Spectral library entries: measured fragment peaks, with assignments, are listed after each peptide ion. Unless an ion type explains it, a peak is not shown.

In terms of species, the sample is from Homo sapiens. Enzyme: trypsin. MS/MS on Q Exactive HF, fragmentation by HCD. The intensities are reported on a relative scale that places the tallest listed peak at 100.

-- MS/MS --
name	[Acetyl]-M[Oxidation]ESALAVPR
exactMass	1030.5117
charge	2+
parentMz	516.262
#MZ	Relative	Ion
72.082	11	imm V
84.045	3	imm E-H2O
86.097	75	imm L/I
102.056	5	imm E
104.053	3	imm M
112.088	4	imm R-NH3
143.118	5	int AV-CO
157.134	13	int AL-CO
158.094	3	y1-NH3
162.059	11	a1
171.113	3	int AV
175.119	25	y1
185.129	7	int AL
190.054	100	b1
254.161	6	y2-H2O
255.097	9	b2-CH4SO
255.144	12	y2-NH3
272.172	40	y2
319.097	14	b2
371.237	14	y3
388.117	12	b3-H2O
406.128	5	b3
442.277	35	y4
459.154	20	b4-H2O
477.167	8	b4
484.266	7	precursor-CH4SO^2+
555.363	36	y5
626.401	25	y6
713.431	35	y7
824.467	9	y8-H2O
842.474	66	y8
Reliability: 0.99

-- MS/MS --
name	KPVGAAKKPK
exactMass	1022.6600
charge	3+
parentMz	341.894
#MZ	Relative	Ion
72.082	5	imm V
84.082	100	imm K-NH3
101.108	1	a1
129.103	30	y1-H2O
147.113	2	y1
226.156	4	b2
244.166	10	y2
254.151	3	b6-NH3^2+
286.201	1	y5^2+
325.187	2	int PVGA
328.198	1	int GAAK
336.220	8	precursor-NH3^3+
350.231	4	y7^2+
354.250	2	y3-H2O
372.262	6	y3
382.247	1	b4
390.758	3	b8^2+
396.227	2	int PVGAA
399.765	5	y8^2+
436.255	2	b5-NH3
439.286	9	b9^2+
448.291	29	y9^2+
453.283	2	b5
500.356	2	y4
524.322	3	b6
571.395	3	y5
642.431	1	y6
652.414	3	b7
699.453	16	y7
780.505	1	b8
798.521	3	y8
Reliability: 0.99

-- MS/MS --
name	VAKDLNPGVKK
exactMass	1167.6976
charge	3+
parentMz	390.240
#MZ	Relative	Ion
84.082	84	imm K-NH3
86.097	100	imm L/I
129.103	82	y1-H2O
130.087	27	y1-NH3
141.102	5	b3-H2O^2+
143.118	19	a2
147.113	43	y1
171.113	9	b2
254.150	5	int PGV
264.679	17	y5^2+
275.209	6	y2
382.246	7	int PGVK
414.235	4	b4
431.300	7	y4
499.806	8	y9^2+
526.812	8	y10-NH3^2+
527.321	7	b5
528.351	24	y5
535.325	9	y10^2+
870.501	8	y8
Reliability: 0.99